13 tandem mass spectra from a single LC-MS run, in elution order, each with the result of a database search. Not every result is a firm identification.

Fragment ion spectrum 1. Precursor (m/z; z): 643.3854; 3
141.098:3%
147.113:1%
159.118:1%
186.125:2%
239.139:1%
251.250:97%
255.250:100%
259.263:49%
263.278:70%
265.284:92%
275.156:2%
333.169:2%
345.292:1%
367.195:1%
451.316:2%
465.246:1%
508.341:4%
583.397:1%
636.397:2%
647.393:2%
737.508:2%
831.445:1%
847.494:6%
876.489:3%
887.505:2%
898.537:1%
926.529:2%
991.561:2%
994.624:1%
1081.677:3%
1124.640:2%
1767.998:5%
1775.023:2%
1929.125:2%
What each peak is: 451.316 = y1 | 508.341 = y2 | 636.397 = y3 | 737.508 = b1 | 847.494 = y5 | 991.561 = y7 | 994.624 = b4
Rank 1: [TMTpro]-K[TMTpro]AEGSPNQGK[TMTpro] - 0.90
Intensity explained: 4%
Bond coverage: 7 of 9
Residues whose order the peaks leave open: A2-E3, P6-N7

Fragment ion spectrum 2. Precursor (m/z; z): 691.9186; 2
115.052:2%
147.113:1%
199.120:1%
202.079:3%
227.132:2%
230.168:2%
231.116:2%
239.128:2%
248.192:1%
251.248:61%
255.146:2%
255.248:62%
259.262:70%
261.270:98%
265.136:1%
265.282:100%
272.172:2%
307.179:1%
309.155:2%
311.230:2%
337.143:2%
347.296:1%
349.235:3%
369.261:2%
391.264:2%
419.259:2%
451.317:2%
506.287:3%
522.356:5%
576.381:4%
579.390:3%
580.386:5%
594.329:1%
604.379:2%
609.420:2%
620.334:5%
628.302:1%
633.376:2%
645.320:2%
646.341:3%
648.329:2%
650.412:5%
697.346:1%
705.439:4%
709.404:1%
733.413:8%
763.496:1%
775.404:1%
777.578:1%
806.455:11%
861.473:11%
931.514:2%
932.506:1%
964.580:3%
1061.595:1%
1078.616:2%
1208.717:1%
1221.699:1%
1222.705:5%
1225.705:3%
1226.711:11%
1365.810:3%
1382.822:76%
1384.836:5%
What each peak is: 391.264 = a1 | 419.259 = b1 | 451.317 = y1 | 506.287 = b2 | 522.356 = y2 | 620.334 = b3 | 650.412 = y3 | 733.413 = b4 | 763.496 = y4 | 861.473 = b5 | 932.506 = b6 | 964.580 = y6 | 1382.822 = prec
Rank 1: [TMTpro]-NSNIQAK[TMTpro] - 0.90
Intensity explained: 20%
Bond coverage: 6 of 6
Residues whose order the peaks leave open: none

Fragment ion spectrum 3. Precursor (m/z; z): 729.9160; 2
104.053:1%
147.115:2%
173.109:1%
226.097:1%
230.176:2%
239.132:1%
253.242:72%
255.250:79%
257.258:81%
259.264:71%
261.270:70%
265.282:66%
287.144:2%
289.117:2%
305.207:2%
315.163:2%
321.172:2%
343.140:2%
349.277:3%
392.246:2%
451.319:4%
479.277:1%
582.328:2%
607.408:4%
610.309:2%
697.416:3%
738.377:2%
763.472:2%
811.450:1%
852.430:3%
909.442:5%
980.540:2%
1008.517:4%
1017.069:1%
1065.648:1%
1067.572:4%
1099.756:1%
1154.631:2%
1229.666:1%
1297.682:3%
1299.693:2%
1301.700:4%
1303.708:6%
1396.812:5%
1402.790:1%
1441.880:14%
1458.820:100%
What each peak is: 104.053 = imm. M | 392.246 = b1 | 451.319 = y1 | 479.277 = b2 | 582.328 = a3 | 607.408 = y3 | 610.309 = b3 | 738.377 = b4 | 852.430 = b5 | 909.442 = b6 | 980.540 = y6 | 1008.517 = b7 | 1067.572 = y7 | 1458.820 = prec
Rank 1: [TMTpro]-SSMQNGVK[TMTpro] - 0.90
Intensity explained: 21%
Bond coverage: 7 of 7
Residues whose order the peaks leave open: none

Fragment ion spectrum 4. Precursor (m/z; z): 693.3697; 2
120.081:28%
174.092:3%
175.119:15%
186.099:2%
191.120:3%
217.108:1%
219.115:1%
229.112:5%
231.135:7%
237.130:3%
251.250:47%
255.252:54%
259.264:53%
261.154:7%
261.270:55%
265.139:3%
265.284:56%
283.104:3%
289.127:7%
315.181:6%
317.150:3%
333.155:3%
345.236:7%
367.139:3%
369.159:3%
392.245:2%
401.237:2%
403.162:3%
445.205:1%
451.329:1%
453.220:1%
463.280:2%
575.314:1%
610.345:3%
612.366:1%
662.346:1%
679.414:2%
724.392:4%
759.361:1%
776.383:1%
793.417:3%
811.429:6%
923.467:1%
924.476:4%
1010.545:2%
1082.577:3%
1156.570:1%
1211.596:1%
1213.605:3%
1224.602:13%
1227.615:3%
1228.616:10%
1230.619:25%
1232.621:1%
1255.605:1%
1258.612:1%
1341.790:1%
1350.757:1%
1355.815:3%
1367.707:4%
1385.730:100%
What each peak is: 120.081 = imm. F | 175.119 = y1 | 392.245 = b1 | 445.205 = y4-NH3 | 453.220 = y8-H2O++ | 463.280 = b2 | 575.314 = y5 | 610.345 = b3 | 662.346 = y6 | 724.392 = b4 | 759.361 = y7-NH3 | 776.383 = y7 | 793.417 = b5-H2O | 811.429 = b5 | 923.467 = y8 | 1082.577 = b8 | 1385.730 = prec
Rank 1: [TMTpro]-SAFNSISAER - 0.90
Intensity explained: 29%
Bond coverage: 7 of 9
Residues whose order the peaks leave open: I6-A8

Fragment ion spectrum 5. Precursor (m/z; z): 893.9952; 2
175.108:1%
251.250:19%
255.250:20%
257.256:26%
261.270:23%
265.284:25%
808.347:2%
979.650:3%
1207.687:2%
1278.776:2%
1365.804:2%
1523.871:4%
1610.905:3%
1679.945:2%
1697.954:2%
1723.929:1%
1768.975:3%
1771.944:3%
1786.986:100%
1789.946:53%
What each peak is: 808.347 = y9 | 979.650 = b3 | 1278.776 = b6 | 1365.804 = b7 | 1523.871 = b9 | 1610.905 = b10 | 1679.945 = b11-H2O | 1697.954 = b11 | 1786.986 = prec
Rank 1: [TMTpro]-ELK[TMTpro]PMASGTSSA - 0.90
Intensity explained: 41%
Bond coverage: 6 of 11
Residues whose order the peaks leave open: E1-K3, P4-A6, G8-T9

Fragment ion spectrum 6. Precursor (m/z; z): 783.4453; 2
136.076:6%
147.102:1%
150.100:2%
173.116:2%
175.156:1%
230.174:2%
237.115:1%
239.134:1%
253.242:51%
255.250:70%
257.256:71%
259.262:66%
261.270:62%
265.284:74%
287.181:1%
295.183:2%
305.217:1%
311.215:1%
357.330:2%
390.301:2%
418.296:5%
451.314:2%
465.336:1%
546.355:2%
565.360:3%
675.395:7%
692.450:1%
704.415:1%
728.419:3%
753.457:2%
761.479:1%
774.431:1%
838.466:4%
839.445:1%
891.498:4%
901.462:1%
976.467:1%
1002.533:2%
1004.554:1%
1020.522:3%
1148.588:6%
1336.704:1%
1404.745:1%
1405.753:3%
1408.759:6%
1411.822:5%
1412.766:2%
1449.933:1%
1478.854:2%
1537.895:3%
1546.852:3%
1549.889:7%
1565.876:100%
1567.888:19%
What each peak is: 136.076 = imm. Y | 390.301 = a1 | 418.296 = b1 | 451.314 = y1 | 546.355 = b2 | 565.360 = y2 | 675.395 = b3 | 728.419 = y3 | 774.431 = prec-H2O++ | 838.466 = b4 | 891.498 = y4 | 1002.533 = y5-H2O | 1020.522 = y5 | 1148.588 = y6 | 1565.876 = prec
Rank 1: [TMTpro]-IQEYYNK[TMTpro] - 0.90
Intensity explained: 24%
Bond coverage: 6 of 6
Residues whose order the peaks leave open: none

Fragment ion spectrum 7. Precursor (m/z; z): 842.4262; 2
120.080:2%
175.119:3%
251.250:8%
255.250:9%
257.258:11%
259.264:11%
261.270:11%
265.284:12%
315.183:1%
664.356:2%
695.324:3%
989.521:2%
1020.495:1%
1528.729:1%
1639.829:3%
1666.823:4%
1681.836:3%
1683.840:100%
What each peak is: 120.080 = imm. F | 175.119 = y1 | 664.356 = b4 | 695.324 = y5 | 989.521 = b7 | 1020.495 = y8 | 1683.840 = prec
Rank 1: [TMTpro]-SGNTPLDMNQFR - 0.90
Intensity explained: 61%
Bond coverage: 3 of 11
Residues whose order the peaks leave open: S1-T4, P5-D7, M8-F11

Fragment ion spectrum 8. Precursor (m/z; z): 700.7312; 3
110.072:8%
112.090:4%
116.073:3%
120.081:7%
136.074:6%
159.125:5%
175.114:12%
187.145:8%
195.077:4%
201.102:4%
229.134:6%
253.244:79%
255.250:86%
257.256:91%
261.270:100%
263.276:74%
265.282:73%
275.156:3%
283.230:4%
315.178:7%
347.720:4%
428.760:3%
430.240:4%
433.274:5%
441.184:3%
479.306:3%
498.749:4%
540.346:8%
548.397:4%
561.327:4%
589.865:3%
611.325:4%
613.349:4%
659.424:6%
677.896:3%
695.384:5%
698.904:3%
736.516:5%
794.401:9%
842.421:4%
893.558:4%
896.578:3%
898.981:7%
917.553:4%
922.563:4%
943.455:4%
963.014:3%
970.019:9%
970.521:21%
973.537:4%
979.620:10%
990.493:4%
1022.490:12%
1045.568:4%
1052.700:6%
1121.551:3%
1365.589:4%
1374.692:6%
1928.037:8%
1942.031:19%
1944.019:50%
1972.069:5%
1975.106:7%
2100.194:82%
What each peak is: 120.081 = imm. F | 794.401 = y6 | 979.620 = b3 | 1022.490 = y8 | 1121.551 = y9
Rank 1: [TMTpro]-K[TMTpro]QNVPMTLEEFR - 0.90
Intensity explained: 4%
Bond coverage: 3 of 11
Residues whose order the peaks leave open: K1-N3, P5-M6, T7-R12

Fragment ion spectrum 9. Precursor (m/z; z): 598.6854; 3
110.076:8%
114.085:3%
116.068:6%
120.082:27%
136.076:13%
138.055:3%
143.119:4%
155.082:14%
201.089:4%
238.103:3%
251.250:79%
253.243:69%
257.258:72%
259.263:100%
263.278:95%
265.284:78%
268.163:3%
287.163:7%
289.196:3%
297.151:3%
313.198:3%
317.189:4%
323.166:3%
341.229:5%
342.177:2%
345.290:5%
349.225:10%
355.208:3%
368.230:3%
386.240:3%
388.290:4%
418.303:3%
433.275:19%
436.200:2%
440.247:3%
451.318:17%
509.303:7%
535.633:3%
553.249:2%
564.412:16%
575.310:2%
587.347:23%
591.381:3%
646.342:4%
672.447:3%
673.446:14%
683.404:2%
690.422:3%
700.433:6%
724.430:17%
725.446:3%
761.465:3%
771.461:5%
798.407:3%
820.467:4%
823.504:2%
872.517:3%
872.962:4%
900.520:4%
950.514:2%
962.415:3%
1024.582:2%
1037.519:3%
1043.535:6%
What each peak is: 433.275 = b1 | 451.318 = y1 | 564.412 = y2 | 587.347 = b3 | 683.404 = b4-NH3 | 700.433 = b4 | 724.430 = y3 | 771.461 = b5 | 823.504 = y4 | 872.517 = a6 | 900.520 = b6
Rank 1: [TMTpro]-QPGLAEAVC[Carbamidomethyl]LK[TMTpro] - 0.90
Intensity explained: 14%
Bond coverage: 9 of 10
Residues whose order the peaks leave open: P2-G3

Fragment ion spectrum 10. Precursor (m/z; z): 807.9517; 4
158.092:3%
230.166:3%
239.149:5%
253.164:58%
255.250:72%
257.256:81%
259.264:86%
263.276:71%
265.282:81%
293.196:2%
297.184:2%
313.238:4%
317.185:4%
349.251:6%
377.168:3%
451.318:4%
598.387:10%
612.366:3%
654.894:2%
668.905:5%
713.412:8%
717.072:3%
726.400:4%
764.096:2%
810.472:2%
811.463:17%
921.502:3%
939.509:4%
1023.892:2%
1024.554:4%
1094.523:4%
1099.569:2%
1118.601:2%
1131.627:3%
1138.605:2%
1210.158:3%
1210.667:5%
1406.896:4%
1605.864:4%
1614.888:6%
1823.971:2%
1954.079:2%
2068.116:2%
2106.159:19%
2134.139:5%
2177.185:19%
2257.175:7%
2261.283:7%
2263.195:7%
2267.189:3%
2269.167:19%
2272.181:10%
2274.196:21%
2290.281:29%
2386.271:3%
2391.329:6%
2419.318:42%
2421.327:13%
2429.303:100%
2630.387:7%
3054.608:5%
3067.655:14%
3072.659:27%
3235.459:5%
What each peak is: 451.318 = y1 | 598.387 = y2 | 713.412 = y3 | 726.400 = b15+++ | 764.096 = b16+++ | 810.472 = y4 | 921.502 = y5-H2O | 939.509 = y5 | 1210.158 = b17++ | 1210.667 = b17++ M+1 | 1614.888 = prec++ | 2106.159 = b14 | 2177.185 = b15 | 2290.281 = b16 | 2391.329 = a17 | 2419.318 = b17
Rank 1: [TMTpro]-IADENGK[TMTpro]PRPAFSNALEPDFK[TMTpro] - 0.90
Intensity explained: 17%
Bond coverage: 7 of 20
Residues whose order the peaks leave open: I1-N14

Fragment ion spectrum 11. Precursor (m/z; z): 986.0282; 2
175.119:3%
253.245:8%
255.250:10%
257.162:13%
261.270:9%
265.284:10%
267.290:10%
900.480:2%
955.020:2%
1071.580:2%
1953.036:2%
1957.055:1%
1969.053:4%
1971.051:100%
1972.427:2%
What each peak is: 175.119 = y1 | 900.480 = b5 | 1071.580 = y10 | 1971.051 = prec
Rank 1: [TMTpro]-MYSTIPQASALDLTR - 0.60

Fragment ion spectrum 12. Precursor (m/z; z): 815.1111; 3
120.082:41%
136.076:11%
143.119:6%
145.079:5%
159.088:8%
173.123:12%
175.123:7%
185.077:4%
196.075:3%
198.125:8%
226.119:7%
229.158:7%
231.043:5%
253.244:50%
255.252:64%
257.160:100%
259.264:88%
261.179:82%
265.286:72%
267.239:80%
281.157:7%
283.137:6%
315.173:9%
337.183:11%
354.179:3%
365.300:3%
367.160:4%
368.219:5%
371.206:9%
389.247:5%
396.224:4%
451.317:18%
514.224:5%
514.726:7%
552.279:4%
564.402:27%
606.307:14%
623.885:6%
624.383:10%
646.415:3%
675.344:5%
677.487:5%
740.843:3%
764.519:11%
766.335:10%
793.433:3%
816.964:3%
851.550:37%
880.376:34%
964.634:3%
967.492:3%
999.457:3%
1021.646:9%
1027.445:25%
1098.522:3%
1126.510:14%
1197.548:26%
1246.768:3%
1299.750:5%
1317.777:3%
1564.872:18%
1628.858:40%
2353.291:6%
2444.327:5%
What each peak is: 120.082 = imm. F | 283.137 = int. PQG | 354.179 = int. APQG | 396.224 = int. VAPQ | 451.317 = y1 | 564.402 = y2 | 606.307 = b3 | 623.885 = y9++ | 677.487 = y3 | 764.519 = y4 | 766.335 = b4 | 851.550 = y5 | 880.376 = b5 | 964.634 = y6 | 999.457 = a6 | 1021.646 = y7 | 1027.445 = b6 | 1098.522 = a7 | 1126.510 = b7 | 1197.548 = b8 | 1246.768 = y9
Rank 1: [TMTpro]-EGDC[Carbamidomethyl]NFVAPQGISSIIK[TMTpro] - 0.99
Intensity explained: 27%
Bond coverage: 13 of 16
Residues whose order the peaks leave open: E1-D3, P9-Q10

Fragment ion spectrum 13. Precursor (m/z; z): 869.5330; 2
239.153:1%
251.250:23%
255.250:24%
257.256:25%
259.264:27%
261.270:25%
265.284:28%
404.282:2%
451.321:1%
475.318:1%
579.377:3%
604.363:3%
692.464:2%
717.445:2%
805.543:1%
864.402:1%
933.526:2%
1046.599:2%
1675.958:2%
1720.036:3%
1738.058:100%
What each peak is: 404.282 = b1 | 451.321 = y1 | 475.318 = b2 | 579.377 = y2 | 604.363 = b3 | 692.464 = y3 | 717.445 = b4 | 805.543 = y4 | 933.526 = b6 | 1046.599 = b7 | 1738.058 = prec
Rank 1: [TMTpro]-VAEITDLIQK[TMTpro] - 0.90
Intensity explained: 43%
Bond coverage: 8 of 9
Residues whose order the peaks leave open: T5-D6

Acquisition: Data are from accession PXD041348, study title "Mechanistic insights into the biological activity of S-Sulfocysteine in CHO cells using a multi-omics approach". The sample material stems from Cricetulus griseus. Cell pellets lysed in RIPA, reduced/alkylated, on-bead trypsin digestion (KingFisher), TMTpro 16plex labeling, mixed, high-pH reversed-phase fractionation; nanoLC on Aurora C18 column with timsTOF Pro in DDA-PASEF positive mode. Sample conditions: run type: fraction series; strain: CHO-K1 GS; material: cells; extract: tryptic peptides, high pH reversed-phase fraction; fraction: fraction 3. The digest was prepared with trypsin. Acquired on timsTOF Pro.